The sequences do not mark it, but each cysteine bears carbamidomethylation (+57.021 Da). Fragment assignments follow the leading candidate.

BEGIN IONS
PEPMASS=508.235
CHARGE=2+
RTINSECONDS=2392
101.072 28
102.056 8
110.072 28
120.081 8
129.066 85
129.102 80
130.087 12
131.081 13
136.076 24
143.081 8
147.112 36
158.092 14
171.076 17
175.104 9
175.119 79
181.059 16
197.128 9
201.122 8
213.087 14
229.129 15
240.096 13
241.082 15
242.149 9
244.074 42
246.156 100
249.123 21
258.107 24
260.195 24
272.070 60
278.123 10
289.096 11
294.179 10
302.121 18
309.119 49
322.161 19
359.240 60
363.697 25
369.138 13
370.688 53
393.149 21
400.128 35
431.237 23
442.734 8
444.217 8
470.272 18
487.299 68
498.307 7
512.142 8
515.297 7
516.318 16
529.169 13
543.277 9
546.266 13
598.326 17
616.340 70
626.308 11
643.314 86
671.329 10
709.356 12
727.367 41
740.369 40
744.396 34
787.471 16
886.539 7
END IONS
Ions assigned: {"immonium Q": 101.07, "immonium E": 102.06, "y1-17": 158.09, "y1": 175.12, "y2-17": 229.13, "int. QE-18": 240.10, "int. QI": 242.15, "a2": 244.07, "y2": 246.16, "int. QE": 258.11, "b2": 272.07, "int. CQ": 289.10, "y3": 359.24, "y6-18^2": 363.70, "b3": 400.13, "y4-17": 470.27, "y4": 487.30, "b4-17": 512.14, "b4": 529.17, "y5-18": 598.33, "y5": 616.34, "y6-17": 727.37, "y6": 744.40}
Possible identities:
  (pyro)-QCQEQIAR - 0.99
Modifications: cyclisation to pyroglutamate on the N-terminus
Chemical formula: C40H66N14O15S
Monoisotopic mass: 1014.4553 Da
Share of listed intensity explained: 47%
Protein match: Mitochondrial potassium channel ATP-binding subunit (Abcb8, Q9CXJ4)
Protein positions: 304-311
Residues whose order the peaks leave open: Q1-C2

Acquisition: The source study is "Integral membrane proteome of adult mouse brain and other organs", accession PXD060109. This one is from Mus musculus. Experimental condition: genotype: wild type; material: kidney; extract: integral membrane fraction (carbonate-extracted); time: adult. Digestion: trypsin.